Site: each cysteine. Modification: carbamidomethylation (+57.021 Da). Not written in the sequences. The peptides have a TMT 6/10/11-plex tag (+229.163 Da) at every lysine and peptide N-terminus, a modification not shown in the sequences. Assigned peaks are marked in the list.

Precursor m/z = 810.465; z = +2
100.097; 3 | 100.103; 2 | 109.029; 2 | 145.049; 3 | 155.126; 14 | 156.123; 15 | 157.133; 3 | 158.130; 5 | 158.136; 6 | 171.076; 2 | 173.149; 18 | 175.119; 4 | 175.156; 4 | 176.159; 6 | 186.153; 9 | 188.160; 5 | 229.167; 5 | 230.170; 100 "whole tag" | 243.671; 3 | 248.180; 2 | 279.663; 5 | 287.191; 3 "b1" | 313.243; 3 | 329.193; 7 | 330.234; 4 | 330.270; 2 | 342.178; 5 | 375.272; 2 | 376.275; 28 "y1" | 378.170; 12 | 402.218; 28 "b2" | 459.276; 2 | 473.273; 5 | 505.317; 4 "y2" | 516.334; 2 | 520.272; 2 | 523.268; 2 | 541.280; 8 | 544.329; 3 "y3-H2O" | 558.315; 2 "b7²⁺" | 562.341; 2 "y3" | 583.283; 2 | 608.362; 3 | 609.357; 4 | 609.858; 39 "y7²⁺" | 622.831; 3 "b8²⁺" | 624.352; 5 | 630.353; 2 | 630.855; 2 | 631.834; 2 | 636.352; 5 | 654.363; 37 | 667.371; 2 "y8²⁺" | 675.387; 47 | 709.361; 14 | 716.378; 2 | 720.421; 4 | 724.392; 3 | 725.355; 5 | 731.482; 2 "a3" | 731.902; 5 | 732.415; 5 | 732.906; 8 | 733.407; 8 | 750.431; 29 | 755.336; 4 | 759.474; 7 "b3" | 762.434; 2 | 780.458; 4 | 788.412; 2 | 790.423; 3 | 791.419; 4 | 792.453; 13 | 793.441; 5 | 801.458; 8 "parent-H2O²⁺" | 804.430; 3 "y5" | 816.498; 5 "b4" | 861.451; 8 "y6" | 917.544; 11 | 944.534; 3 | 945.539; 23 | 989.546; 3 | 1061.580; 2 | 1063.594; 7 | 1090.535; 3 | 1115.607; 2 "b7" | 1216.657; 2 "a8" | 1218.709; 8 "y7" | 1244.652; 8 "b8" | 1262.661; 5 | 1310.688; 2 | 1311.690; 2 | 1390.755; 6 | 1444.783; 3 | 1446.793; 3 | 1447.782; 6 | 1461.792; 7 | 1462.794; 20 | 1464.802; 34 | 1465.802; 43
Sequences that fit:
1) GDKGNQGEK [high]
PTMs: only the fixed ones
Elemental formula: C60[13C]12H121N16[15N]3O22
Monoisotopic mass: 1618.9247 Da
Bond coverage: 7 of 8
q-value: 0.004
Source protein: Collagen alpha-1(XXI) chain (COL21A1, Q96P44)
Residues: 698-706
Protein's organism: Homo sapiens

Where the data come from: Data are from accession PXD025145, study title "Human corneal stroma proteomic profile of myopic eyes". The biological source of the sample is Homo sapiens. Cross-sectional case-control study comparing the corneal stroma proteome of eyes with low versus high myopia, using lenticules removed during small incision lenticule extraction surgery. Nine eyes per group were pooled into three mixtures per group, labelled with TMT and analysed together in one multiplex split into fractions; key proteins were validated by PRM. Digestion was done with trypsin. Mass spectrometer Q Exactive, fragmentation HCD.